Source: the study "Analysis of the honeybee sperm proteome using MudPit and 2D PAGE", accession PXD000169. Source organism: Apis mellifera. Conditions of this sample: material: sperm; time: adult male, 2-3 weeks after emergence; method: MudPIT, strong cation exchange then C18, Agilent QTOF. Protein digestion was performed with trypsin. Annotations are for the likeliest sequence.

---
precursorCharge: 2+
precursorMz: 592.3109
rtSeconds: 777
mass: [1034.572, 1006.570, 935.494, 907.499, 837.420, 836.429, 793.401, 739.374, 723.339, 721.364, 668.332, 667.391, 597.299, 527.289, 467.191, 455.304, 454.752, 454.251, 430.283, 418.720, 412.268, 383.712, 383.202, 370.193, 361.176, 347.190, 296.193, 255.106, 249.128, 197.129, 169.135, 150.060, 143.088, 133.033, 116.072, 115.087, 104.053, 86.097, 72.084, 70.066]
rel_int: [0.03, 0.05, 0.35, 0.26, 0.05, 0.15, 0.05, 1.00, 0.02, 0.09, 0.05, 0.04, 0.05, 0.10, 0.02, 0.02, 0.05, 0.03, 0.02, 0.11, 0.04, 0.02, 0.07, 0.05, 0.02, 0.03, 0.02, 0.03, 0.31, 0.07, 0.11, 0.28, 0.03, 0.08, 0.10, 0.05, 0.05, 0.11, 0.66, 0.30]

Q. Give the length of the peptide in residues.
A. Number of residues: 11.

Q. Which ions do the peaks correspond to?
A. 150.060 is y(1) +M | 249.128 is y(2) +V | 412.268 is b(4) | 527.289 is b(5) +D | 739.374 is b(7) +PD | 370.193 is b(7)(2+) | 836.429 is b(8) +P | 418.720 is b(8)(2+) | 935.494 is b(9) +V | 1034.572 is b(10) +V | 721.364 is b(7)-H2O | 115.087 is a(2) | 907.499 is a(9) | 1006.570 is a(10) | 169.135 is PV-CO internal | 197.129 is PV internal | 296.193 is PVV internal | 70.066 is Imm-P | 72.084 is Imm-V | 86.097 is Imm-L/I | 104.053 is Imm-M | 837.420 is b(8) isotope

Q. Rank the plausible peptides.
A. AAIRDPDPVVM
Confidence in the match: 99%